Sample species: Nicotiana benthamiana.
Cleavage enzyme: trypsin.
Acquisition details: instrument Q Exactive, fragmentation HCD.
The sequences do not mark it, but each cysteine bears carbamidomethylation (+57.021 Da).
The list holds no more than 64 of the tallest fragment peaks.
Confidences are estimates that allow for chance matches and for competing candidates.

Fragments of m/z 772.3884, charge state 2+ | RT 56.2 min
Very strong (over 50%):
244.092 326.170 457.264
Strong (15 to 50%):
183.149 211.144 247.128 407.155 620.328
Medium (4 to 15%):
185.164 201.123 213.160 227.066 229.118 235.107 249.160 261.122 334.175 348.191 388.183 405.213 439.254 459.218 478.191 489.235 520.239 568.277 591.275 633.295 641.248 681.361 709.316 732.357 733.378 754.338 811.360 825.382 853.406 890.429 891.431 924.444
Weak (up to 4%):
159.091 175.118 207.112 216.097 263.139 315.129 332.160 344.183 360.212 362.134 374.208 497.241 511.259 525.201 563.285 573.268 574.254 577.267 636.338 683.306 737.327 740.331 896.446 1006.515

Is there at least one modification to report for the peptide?
Modifications to report: none.

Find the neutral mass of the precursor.
1542.762 Da, found by subtracting 1.00728 from the m/z and multiplying the difference by 2.

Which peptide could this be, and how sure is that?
{"DQYIAYVAYPLDL": 0.99}

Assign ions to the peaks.
y4 = 457.264, b2 = 244.092, PLD internal = 326.170, b3 = 407.155, PL internal = 211.144, PL-CO internal = 183.149, y5 = 620.328, y2 = 247.128, b5 = 591.275, b4 = 520.239, QYI internal = 405.213, y2-H2O = 229.118, AYV internal = 334.175, b8 = 924.444, b6 = 754.338, b7 = 853.406, YPLD internal = 489.235, YIA internal = 348.191, b2-NH3 = 227.066, AY internal = 235.107, YP internal = 261.122, y4-H2O = 439.254, y3 = 360.212, YVAY internal = 497.241, b5-NH3 = 574.254, a2 = 216.097, AY-CO internal = 207.112, y9-H2O = 1006.515, AYP internal = 332.160, a5 = 563.285, YV internal = 263.139, b5-H2O = 573.268, a8 = 896.446, YPL internal = 374.208

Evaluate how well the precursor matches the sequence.
The calculated m/z is 772.3876, so the error is +1.1 ppm.